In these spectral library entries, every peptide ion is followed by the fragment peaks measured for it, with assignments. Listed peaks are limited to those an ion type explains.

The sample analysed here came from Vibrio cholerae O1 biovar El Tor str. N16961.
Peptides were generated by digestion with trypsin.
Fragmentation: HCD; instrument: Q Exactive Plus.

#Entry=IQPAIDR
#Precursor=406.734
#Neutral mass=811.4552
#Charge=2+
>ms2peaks
	101.071[12] <Imm-Q>
	112.087[14] <Imm-R-NH3>
	141.102[29] <internal-PA-CO>
	158.092[18] <y1-NH3>
	169.096[58] <internal-PA>
	175.118[196] <y1>
	214.155[13] <a2>
	225.122[89] <b2-NH3>
	242.149[111] <b2>
	273.118[13] <y2-NH3>
	282.180[19] <internal-PAI>
	286.163[60] <y5++>
	290.144[21] <y2>
	341.186[26] <y6-H2O++>
	386.202[17] <y3-NH3>
	397.205[34] <internal-PAID>
	403.228[41] <y3>
	474.265[89] <y4>
	553.305[15] <y5-H2O>
	554.293[46] <y5-NH3>
	571.317[999] <y5>
	682.350[34] <y6-NH3>
ID confidence: firm

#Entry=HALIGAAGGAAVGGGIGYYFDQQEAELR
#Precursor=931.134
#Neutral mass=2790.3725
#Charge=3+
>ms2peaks
	102.054[139] <Imm-E>
	110.071[148] <Imm-H>
	120.080[200] <Imm-F>
	136.075[999] <Imm-Y>
	175.118[822] <y1>
	201.086[149] <internal-EA>
	209.101[112] <b2>
	288.201[415] <y2>
	374.706[130] <b9++>
	410.223[305] <b10++>
	417.243[232] <y3>
	435.267[123] <b4>
	445.740[266] <b11++>
	488.279[293] <y4>
	495.279[157] <b12++>
	563.326[108] <b6>
	580.809[117] <b15++>
	617.320[208] <y5>
	634.361[217] <b7>
	745.385[241] <y6>
	748.408[228] <b9>
	819.441[485] <b10>
	856.411[117] <y7-NH3>
	873.435[468] <y7>
	890.478[843] <b11>
	988.463[655] <y8>
	1046.568[137] <b13>
	1135.531[813] <y9>
	1160.608[575] <b15>
	1273.699[171] <b16>
	1281.567[110] <y10-NH3>
	1298.591[619] <y10>
	1330.728[183] <b17>
	1461.662[216] <y11>
	1518.677[531] <y12>
ID confidence: firm

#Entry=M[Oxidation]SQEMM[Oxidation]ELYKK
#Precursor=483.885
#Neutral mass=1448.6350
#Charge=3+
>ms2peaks
	101.071[157] <Imm-Q>
	102.055[194] <Imm-E>
	104.052[192] <Imm-M>
	129.102[999] <y1-H2O>
	130.086[284] <y1-NH3>
	136.075[378] <Imm-Y>
	147.112[423] <y1>
	207.079[88] <a2>
	235.075[75] <b2>
	275.206[170] <y2>
	428.174[93] <b4-CH4SO>
	438.271[266] <y3>
	479.739[93] <y7++>
	492.174[115] <b4>
	551.349[186] <y4>
	559.213[78] <b5-CH4SO>
	599.777[95] <y9-NH3++>
	680.400[216] <y5>
	827.433[129] <y6>
	958.464[92] <y7>
	1087.509[114] <y8>
ID confidence: firm

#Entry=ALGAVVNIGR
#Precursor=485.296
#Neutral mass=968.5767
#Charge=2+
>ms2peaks
	143.118[64] <internal-LG-CO>
	157.133[627] <a2>
	158.092[27] <y1-NH3>
	171.113[73] <internal-LG>
	175.119[202] <y1>
	185.128[211] <b2>
	228.134[124] <internal-NI>
	232.141[59] <y2>
	242.150[233] <b3>
	270.181[19] <internal-AVV>
	285.191[73] <a4>
	313.188[109] <b4>
	327.203[21] <internal-VNI>
	459.268[179] <y4>
	558.335[448] <y5>
	657.400[350] <y6>
	728.439[100] <y7>
	785.461[999] <y8>
ID confidence: firm

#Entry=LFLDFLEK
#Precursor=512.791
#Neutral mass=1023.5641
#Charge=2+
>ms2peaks
	120.080[999] <Imm-F>
	129.101[183] <y1-H2O>
	233.164[703] <a2>
	261.157[158] <b2>
	276.157[90] <y2>
	376.185[309] <internal-FLD>
	536.303[164] <y4>
	764.409[659] <y6>
	911.471[330] <y7>
ID confidence: firm